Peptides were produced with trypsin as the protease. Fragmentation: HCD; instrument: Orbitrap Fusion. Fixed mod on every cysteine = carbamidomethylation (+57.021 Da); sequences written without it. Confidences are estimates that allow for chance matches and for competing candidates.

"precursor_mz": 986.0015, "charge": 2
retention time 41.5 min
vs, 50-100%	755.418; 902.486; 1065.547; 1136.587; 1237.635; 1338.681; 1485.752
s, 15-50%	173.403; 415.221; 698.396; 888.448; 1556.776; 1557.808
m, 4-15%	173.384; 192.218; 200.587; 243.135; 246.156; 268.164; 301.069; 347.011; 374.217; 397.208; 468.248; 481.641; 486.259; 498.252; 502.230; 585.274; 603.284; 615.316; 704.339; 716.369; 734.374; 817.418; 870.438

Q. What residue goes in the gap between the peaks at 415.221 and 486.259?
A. The peaks are 71.038 apart, matching alanine (A) with residue mass 71.037.

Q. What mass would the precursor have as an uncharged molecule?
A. M = (m/z − 1.00728) × 2 = 1969.988 Da.

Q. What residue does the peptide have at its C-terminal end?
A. Arginine, i.e. R.

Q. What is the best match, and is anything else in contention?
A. ATIEAFTTAYFGPNIQAR, probability 0.99

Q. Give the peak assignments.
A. int(IE) = 243.135, y2 = 246.156, b3-H2O = 268.164, y3 = 374.217, b4-H2O = 397.208, b4 = 415.221, b5-H2O = 468.248, b5 = 486.259, b6-H2O = 615.316, y6 = 698.396, b7-H2O = 716.369, b7 = 734.374, y7 = 755.418, b8-H2O = 817.418, b9-H2O = 888.448, y8 = 902.486, y9 = 1065.547, y10 = 1136.587, y11 = 1237.635, y12 = 1338.681, y13 = 1485.752, y14 = 1556.776

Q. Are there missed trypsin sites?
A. No.

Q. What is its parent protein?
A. Phenylalanine--tRNA ligase alpha subunit (pheS, A0A0D8FTR1), residues 240 to 257.

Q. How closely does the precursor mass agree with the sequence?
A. Theoretical m/z = 986.0022, thus error = -0.7 ppm.

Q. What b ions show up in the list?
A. b4, b5 and b7.